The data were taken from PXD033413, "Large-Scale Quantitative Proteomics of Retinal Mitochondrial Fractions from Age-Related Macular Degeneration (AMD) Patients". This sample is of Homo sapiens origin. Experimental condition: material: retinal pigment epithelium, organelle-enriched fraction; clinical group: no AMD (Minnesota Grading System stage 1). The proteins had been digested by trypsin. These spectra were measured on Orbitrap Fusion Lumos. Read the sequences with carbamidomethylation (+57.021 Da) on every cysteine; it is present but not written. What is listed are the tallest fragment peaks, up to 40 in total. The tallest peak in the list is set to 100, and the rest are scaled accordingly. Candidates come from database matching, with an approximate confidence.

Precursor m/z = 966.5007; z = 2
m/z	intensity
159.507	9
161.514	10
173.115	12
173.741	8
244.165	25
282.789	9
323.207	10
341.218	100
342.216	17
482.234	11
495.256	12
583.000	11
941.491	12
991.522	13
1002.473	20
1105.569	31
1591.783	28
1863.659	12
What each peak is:
| m/z | ion |
|---|---|
| 244.165 | y2 +PK |
| 341.218 | y3 +P |
| 941.491 | y8 |
| 991.522 | b10 |
| 1105.569 | b11 +N |
| 1591.783 | b15 |
| 323.207 | y3-H2O |
| 495.256 | b6-H2O |
Putative IDs:
#1 SPAGSIVHELNPNFQPPK - 60%
Precursor neutral mass: 1930.987 Da